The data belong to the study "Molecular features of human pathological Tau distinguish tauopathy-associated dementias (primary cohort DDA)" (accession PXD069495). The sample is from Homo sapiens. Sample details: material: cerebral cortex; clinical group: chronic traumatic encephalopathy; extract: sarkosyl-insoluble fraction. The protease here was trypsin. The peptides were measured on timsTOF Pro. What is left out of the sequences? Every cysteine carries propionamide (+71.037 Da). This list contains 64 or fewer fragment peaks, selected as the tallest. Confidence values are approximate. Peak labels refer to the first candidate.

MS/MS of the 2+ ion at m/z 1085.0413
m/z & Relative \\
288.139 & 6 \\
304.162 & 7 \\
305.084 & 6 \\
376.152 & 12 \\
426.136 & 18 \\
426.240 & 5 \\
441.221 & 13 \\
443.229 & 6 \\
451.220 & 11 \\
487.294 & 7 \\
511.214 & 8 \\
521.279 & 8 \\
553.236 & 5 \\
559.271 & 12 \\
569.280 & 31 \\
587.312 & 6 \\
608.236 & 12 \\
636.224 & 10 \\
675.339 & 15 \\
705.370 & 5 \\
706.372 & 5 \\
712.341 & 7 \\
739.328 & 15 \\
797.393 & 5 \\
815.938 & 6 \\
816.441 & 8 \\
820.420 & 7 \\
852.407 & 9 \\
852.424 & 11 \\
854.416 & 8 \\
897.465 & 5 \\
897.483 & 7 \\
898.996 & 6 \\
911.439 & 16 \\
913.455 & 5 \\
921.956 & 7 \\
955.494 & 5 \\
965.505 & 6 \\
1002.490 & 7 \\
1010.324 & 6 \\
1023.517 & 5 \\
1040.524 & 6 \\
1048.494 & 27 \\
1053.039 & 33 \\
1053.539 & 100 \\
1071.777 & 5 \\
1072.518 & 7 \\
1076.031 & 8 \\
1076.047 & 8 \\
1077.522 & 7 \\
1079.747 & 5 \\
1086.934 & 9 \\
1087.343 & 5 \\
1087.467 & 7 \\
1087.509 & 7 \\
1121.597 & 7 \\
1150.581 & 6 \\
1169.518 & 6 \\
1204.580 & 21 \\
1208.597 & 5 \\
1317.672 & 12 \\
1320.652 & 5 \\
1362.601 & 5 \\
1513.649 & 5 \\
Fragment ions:
y2 304.162
b3 376.152
int M[Oxidation]DY 426.136
y3 441.221
y4 569.280
b5-H2O 608.236
b6-CH4SO 675.339
b6 739.328
y6 797.393
y14++ 815.938
y14++ isotope 816.441
b7 852.424
y15++ 897.465
y7 911.439
b8 965.505
y8 1048.494
precursor-CH4SO++ 1053.039
precursor-H2O++ 1076.031
b10 1121.597
y10 1204.580
y11 1317.672
Peptide: IM[Oxidation]DYSLLLGVHNIDQHER
Estimated probability: 99%
Alternative assignments: none close
Molecular formula: C94H149N27O30S
Error: -0.2 ppm
Explained intensity: 43%
Bonds covered: 11 of 17
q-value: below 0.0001
Protein: Phosphatidylinositol 4-phosphate 5-kinase type-1 gamma (PIP5K1C, O60331)
Residues: 314-331
Measured neutral mass: 2168.068 Da